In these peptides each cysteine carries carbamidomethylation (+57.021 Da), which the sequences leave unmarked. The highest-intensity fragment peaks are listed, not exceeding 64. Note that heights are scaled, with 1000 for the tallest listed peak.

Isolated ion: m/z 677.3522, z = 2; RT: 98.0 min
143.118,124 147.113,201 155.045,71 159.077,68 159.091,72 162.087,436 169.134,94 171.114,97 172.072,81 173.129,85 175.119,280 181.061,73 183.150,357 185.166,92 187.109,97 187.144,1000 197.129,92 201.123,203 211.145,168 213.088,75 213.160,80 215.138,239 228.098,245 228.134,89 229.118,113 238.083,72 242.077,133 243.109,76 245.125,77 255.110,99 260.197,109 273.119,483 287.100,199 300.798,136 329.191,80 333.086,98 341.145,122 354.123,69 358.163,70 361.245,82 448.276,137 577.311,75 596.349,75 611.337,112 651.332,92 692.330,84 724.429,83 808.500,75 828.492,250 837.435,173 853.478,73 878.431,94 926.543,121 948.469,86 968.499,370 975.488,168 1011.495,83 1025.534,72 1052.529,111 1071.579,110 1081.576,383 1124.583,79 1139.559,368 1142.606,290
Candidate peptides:
  TLSSQSVDEFLK [99%]
Modified residues: none; Elemental formula: C59H96N14O22; Theoretical neutral mass: 1352.6824 Da; Bonds covered: 6 of 11
Labelled peaks: 147.113 (y1), 260.197 (y2), 651.332 (y5), 837.435 (y7), 1052.529 (y9), 1139.559 (y10), 215.138 (b2), 948.469 (y8-17), 197.129 (b2-18), 187.144 (a2)

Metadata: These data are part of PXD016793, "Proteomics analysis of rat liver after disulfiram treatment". The biological material was derived from Rattus norvegicus. Recorded for this sample: strain: Sprague-Dawley; material: liver; treatment: none (standard diet alone); dose: 0 mg/kg body weight; medium: standard diet; time: 12 weeks. Proteolysis: trypsin. The instrument in this experiment was Q Exactive; ions were fragmented by HCD.